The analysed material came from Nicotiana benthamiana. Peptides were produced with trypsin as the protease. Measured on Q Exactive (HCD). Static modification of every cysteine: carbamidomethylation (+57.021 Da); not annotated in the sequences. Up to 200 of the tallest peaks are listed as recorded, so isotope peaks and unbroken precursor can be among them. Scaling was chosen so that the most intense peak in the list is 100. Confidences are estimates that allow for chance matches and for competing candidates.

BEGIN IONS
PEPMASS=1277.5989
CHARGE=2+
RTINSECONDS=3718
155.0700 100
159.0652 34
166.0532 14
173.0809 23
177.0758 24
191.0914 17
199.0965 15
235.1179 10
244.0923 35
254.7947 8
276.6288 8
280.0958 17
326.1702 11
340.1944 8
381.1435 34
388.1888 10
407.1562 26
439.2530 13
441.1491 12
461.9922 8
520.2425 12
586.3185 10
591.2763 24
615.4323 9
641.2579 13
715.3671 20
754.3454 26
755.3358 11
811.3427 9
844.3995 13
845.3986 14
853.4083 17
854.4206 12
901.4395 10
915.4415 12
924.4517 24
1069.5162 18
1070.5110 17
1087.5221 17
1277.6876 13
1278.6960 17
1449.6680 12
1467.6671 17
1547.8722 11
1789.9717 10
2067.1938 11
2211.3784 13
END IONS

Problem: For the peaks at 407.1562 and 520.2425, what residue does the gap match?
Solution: The peaks are 113.0863 apart, matching leucine or isoleucine (L/I) with residue mass 113.0841.

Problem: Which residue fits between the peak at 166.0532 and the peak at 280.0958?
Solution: Observed difference: 114.0426. Matching residue: asparagine (N). Residue mass: 114.0429.

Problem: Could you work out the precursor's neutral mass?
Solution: M = (m/z − 1.00728) × 2 = 2553.183 Da.

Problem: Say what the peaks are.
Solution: 166.0532 y1 +M[Oxidation], 280.0958 y2 +N, 381.1435 y3 +T, 1467.6671 y13, 244.0923 b2 +DQ, 407.1562 b3 +Y, 520.2425 b4 +I, 591.2763 b5 +A, 754.3454 b6 +Y, 853.4083 b7 +V, 924.4517 b8 +A, 1449.6680 y13-H2O, 326.1702 int(PLD), 439.2530 int(PLDL), 715.3671 int(PLDLFE)

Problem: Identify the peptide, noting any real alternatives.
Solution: DQYIAYVAYPLDLFEEGSVTNM[Oxidation]
How sure: 90%

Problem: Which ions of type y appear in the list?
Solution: y1, y2, y3 and y13.

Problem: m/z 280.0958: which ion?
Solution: At m/z 280.0958 the ion is y2, which denotes the last 2 residues (NM), charge 1+.